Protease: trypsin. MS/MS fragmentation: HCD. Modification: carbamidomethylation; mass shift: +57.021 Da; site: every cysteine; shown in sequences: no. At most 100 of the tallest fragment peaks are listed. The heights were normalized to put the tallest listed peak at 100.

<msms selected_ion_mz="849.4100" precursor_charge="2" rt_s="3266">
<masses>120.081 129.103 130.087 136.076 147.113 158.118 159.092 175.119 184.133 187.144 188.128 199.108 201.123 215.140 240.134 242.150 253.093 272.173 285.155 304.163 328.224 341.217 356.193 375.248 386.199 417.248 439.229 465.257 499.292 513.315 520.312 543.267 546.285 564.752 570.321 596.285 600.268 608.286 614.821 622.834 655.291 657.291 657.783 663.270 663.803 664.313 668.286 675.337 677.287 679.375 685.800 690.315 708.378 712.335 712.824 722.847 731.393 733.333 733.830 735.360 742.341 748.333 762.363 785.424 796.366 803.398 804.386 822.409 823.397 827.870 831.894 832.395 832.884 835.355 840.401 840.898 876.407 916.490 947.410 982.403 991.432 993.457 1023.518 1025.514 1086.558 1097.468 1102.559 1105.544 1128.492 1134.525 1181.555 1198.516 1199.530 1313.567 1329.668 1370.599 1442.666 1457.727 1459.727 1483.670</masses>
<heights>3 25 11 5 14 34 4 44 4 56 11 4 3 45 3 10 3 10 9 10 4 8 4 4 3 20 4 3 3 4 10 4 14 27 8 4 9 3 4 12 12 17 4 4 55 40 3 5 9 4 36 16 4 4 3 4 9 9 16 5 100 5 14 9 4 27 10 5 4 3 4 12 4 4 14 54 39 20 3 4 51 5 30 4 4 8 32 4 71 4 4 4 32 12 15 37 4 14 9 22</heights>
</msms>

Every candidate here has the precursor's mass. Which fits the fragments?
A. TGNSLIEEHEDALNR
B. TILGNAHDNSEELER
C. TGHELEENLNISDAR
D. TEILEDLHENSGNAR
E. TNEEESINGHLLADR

Best fit: B

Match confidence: 99%
Peak annotations:
y_13++	742.341
y_9	1128.492
a_2	187.144
precursor-NH3++	840.898
y_8	991.432
b_2	215.140
y_1	175.119
y_7	876.407
y_12	1370.599
y_12++	685.800
y_10	1199.530
y_9++	564.752
y_13	1483.670
y_3	417.248
y_11++	657.291
y_13-NH3++	733.830
y_6	762.363
y_4	546.285
precursor-H2O++	840.401
y_11	1313.567
y_2	304.163
y_12-NH3++	677.287
internal-LGN	285.155
y_13-H2O++	733.333
y_10++	600.268
b_6	570.321
b_8	822.409
y_5	675.337
internal-LGNA	356.193
b_11-H2O	1134.525
b_3	328.224
b_5	499.292
internal-HD	253.093